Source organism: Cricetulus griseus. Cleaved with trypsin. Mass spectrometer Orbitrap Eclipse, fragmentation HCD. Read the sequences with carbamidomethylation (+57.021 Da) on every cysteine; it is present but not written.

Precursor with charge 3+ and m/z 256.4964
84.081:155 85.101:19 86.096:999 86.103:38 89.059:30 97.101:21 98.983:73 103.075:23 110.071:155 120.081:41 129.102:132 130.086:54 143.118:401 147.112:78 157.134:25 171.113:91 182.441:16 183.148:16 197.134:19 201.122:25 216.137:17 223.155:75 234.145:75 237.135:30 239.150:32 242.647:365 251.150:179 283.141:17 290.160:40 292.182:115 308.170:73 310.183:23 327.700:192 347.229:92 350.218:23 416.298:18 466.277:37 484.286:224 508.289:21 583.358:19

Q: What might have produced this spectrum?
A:
- IAVHLSK: near certain, 99%

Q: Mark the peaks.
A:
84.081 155 K-NH3 immonium
85.101 19 ?
86.096 999 L/I immonium
86.103 38 ?
89.059 30 ?
97.101 21 ?
98.983 73 ?
103.075 23 ?
110.071 155 H immonium
120.081 41 ?
129.102 132 y1-H2O
130.086 54 y1-NH3
143.118 401 int. AV-CO
147.112 78 y1
157.134 25 a2
171.113 91 int. AV
182.441 16 ?
183.148 16 ?
197.134 19 ?
201.122 25 int. LS
216.137 17 y2-H2O
223.155 75 int. HL-CO
234.145 75 y2
237.135 30 int. VH
239.150 32 ?
242.647 365 y4++
251.150 179 int. HL
283.141 17 ?
290.160 40 ?
292.182 115 y5++
308.170 73 int. AVH
310.183 23 ?
327.700 192 y6++
347.229 92 y3
350.218 23 int. VHL
416.298 18 ?
466.277 37 y4-H2O
484.286 224 y4
508.289 21 ?
583.358 19 y5

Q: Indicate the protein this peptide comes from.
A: HEAT repeat-containing protein 1 (Heatr1, A0A8C2MP98), residues 621 to 627.

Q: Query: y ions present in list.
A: y1, y2, y3, y4, y5 and y6.

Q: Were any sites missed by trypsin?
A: No site was missed.

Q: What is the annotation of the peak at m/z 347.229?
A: That peak, m/z 347.229, is y3: the last 3 residues (LSK), charge 1+.